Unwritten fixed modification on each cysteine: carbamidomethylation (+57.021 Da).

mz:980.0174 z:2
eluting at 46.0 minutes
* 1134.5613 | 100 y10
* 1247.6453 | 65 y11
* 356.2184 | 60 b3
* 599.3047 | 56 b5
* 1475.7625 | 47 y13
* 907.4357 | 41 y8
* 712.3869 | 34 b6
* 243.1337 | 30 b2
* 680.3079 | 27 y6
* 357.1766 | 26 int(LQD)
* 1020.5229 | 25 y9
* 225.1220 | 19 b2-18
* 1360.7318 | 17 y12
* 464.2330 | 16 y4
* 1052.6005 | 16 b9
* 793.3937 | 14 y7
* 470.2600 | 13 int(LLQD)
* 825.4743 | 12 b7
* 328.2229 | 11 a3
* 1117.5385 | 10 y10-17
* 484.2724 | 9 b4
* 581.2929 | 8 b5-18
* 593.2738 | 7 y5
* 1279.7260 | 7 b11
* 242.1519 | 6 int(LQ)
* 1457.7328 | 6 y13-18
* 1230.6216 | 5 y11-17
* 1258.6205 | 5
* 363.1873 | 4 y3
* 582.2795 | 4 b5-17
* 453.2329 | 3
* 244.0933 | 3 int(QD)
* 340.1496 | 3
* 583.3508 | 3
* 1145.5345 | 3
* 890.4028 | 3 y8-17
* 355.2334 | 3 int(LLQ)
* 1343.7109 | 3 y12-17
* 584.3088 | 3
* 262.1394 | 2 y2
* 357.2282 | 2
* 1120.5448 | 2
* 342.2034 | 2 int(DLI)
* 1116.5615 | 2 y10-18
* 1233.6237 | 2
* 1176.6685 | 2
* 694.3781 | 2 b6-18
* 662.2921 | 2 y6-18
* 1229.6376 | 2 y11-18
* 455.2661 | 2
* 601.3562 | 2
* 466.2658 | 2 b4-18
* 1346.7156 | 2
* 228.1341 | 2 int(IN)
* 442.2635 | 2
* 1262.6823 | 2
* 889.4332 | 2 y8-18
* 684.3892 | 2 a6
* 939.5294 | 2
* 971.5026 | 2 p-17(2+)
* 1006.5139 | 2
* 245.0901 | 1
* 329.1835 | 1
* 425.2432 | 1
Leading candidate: [Acetyl]-SLLQDLINLNLSETTDK
Confidence: confident, 99%
Intensity explained: 94%
Backbone bonds with an ion: 14 of 16
Source protein: glutamine synthetase (CEY00_Acc05365, A0A2R6RJ66)
Species: Actinidia chinensis
Precursor neutral mass: 1958.020 Da
Residues the ladder does not order: S1-L2, D16-K17

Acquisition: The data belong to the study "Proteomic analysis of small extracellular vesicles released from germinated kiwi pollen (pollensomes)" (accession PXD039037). This sample is of Actinidia chinensis origin. Sample conditions: material: extracellular vesicles from pollen; treatment: germinated pollen; medium: germination medium (10% sucrose, boric acid, calcium nitrate). The enzyme used for digestion was trypsin. Mass spectrometer: TripleTOF 6600.